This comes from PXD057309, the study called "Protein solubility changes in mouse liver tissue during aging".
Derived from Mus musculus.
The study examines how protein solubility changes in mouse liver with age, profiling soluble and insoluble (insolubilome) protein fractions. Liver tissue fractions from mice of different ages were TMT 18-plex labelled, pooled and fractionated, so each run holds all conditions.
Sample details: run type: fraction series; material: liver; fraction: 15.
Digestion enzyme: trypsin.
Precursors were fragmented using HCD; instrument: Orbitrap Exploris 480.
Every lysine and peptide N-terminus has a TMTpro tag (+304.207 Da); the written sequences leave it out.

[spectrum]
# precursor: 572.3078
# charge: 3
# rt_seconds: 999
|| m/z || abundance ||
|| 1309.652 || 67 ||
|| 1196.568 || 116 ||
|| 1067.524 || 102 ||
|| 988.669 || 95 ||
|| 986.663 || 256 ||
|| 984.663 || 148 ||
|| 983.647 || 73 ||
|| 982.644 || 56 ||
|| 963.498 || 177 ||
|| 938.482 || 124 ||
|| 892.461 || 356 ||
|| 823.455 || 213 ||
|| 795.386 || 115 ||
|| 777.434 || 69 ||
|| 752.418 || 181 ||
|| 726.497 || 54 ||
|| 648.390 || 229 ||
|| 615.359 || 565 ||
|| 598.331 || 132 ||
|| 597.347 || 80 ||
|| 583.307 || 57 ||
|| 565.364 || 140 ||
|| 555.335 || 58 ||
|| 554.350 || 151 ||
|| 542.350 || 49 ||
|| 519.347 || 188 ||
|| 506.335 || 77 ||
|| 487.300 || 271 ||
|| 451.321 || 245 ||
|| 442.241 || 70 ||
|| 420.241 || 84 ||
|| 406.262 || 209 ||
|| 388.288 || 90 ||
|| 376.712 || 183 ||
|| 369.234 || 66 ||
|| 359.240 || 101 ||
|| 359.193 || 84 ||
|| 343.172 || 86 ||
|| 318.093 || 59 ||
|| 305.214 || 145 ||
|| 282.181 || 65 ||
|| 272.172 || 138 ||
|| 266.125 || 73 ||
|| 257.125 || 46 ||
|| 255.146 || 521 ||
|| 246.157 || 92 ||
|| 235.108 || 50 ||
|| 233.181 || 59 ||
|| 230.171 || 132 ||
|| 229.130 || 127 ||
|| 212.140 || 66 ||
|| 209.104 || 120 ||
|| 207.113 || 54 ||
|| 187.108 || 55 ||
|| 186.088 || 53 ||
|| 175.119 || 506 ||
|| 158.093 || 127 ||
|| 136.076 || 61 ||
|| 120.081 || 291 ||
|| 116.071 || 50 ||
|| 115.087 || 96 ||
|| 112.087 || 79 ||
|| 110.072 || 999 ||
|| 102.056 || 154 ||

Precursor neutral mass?
1713.902 Da, which is the difference m/z − 1.00728 multiplied by 3.

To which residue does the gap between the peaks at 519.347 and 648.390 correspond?
Difference 129.043, in line with glutamate (E) (residue mass 129.043).

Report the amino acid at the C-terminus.
It is arginine (R).

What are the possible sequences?
TLEEDAHQQIAR - secure

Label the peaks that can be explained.
110.07 imm. H
615.36 y5
175.12 y1
892.46 b5
487.30 y4
648.39 b3
823.46 y7
406.26 b1
519.35 b2
376.71 y6^2
752.42 y6
963.50 b6
102.06 imm. E
305.21 intact tag
598.33 y5-NH3
229.13 y2-NH3
158.09 y1-NH3
938.48 y8
209.10 int(AH)
1196.57 y10
1067.52 y9
359.24 y3
246.16 y2
112.09 imm. R-NH3
266.13 int(HQ)
777.43 b4
1309.65 y11
257.13 int(QQ)

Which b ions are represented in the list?
b1, b2, b3, b4, b5 and b6.

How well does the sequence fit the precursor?
The calculated m/z is 572.3063, so the error is +2.6 ppm.

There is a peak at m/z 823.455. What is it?
m/z 823.455 is labelled y7, which refers to the last 7 residues (AHQQIAR), charge 1+.